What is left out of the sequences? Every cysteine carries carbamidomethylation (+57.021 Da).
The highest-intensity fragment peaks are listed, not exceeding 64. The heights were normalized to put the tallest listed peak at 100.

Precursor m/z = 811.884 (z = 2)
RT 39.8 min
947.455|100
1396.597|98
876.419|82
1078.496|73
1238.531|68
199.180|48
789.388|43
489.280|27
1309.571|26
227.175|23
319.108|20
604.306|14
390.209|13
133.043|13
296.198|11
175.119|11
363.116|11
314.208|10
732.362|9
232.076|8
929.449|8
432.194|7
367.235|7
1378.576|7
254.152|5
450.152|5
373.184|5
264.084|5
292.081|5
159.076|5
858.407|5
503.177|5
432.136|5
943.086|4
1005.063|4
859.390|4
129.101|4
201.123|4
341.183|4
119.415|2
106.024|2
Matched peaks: 175.119 = y1, 390.209 = y3, 489.280 = y4, 604.306 = y5, 732.362 = y6, 789.388 = y7, 876.419 = y8, 947.455 = y9, 1078.496 = y10, 1238.531 = y11, 1309.571 = y12, 1396.597 = y13, 227.175 = b2, 314.208 = b3, 373.184 = y3-NH3, 858.407 = y8-H2O, 859.390 = y8-NH3, 929.449 = y9-H2O, 1378.576 = y13-H2O, 296.198 = b3-H2O, 367.235 = b4-H2O, 199.180 = a2, 159.076 = internal SA, 201.123 = internal IS, 232.076 = internal AC, 264.084 = internal CM-CO, 292.081 = internal CM, 319.108 = internal SAC, 363.116 = internal ACM, 432.194 = internal ISAC, 133.043 = imm(C(cam))
First choice: IISACMASGQDVNTR
Confidence: 0.99
PTMs: only the fixed ones
Molecular formula: C64H111N21O24S2
Explained intensity: 95%
Protein match: HEAT repeat-containing protein (TGME49_229180, A0A125YUH4)
Location: 173-187
Protein's organism: Toxoplasma gondii
Residues whose order the peaks leave open: N13-T14

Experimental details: Source species: Toxoplasma gondii ME49. The sample: strain: ME49; extract: in-gel tryptic digest. Cleaved with trypsin. MS/MS acquired on Orbitrap Eclipse.